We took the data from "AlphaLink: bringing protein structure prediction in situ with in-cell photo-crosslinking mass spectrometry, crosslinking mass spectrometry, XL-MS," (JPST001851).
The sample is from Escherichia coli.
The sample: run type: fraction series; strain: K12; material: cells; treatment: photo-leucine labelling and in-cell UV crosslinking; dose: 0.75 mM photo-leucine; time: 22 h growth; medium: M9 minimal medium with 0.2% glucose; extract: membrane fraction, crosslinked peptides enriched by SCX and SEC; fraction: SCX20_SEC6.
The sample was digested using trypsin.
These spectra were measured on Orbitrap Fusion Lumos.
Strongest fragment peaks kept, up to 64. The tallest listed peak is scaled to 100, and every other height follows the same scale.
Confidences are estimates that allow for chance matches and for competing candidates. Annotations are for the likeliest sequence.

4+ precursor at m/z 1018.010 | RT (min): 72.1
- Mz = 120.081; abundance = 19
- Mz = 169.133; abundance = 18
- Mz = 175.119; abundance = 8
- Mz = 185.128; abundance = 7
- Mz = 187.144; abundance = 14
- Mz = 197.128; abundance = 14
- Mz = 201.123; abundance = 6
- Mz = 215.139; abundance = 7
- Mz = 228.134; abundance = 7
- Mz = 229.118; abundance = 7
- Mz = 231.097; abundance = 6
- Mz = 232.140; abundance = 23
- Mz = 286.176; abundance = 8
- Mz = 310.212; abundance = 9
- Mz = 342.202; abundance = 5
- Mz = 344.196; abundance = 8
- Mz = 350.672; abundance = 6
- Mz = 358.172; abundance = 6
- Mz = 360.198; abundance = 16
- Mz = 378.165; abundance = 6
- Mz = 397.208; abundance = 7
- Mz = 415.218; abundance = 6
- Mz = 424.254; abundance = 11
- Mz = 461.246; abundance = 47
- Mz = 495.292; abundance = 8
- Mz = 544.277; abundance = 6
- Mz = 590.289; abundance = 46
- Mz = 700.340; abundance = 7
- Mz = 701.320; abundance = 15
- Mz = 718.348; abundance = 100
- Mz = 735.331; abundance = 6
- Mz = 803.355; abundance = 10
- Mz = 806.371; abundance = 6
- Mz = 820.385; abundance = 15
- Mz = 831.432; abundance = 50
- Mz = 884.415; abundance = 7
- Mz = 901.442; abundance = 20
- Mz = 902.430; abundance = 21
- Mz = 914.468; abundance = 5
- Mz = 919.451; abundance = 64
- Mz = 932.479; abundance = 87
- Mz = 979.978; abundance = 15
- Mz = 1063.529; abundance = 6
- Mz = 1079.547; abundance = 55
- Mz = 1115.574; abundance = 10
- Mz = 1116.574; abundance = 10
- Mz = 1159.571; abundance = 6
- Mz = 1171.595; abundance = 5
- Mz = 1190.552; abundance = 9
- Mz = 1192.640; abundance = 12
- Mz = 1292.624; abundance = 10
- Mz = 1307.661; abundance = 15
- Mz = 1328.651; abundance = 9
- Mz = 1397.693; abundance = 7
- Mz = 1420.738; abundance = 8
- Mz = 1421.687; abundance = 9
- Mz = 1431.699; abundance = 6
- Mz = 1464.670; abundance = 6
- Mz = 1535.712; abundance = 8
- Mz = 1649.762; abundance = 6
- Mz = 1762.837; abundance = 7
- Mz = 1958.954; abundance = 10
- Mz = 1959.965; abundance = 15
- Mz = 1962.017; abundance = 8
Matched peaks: 718.348 y6 | 932.479 y8 | 919.451 b9 | 1079.547 y9 | 831.432 y7 | 461.246 y4 | 590.289 y5 | 232.140 y2 | 902.430 b9-NH3 | 901.442 b9-H2O | 120.081 Imm-F | 169.133 internal-VP-CO | 360.198 y3 | 701.320 y6-NH3 | 1307.661 y11 | 820.385 b8 | 197.128 internal-VP | 187.144 internal-TL-CO | 1192.640 y10 | 424.254 internal-PVLN | 1116.574 b11 isotope | 1115.574 b11 | 803.355 b8-NH3 | 310.212 internal-PVL | 1328.651 y24^2 | 495.292 internal-PVLNA | 1420.738 y12 | 175.119 y1 | 286.176 b3 | 229.118 internal-LD | 397.208 b4-H2O | 215.139 internal-TL | 185.128 b2 | 228.134 internal-LN | 700.340 y6-H2O | 544.277 b5-H2O | 231.097 internal-TE | 201.123 internal-LD-CO | 350.672 y6-H2O^2 | 358.172 internal-SGNV | 378.165 internal-TEF | 415.218 b4 | 914.468 y8-H2O | 342.202 internal-LLD
Match: LATEFSGNVPVLNAGDGSNQHPTQTLLDLFTIQETQGR (99%)
Formula: C176H278N50O61
Calculated mass: 4068.0189 Da
Matched intensity: 84%
Source protein: Aspartate carbamoyltransferase catalytic subunit (pyrB, P0A788)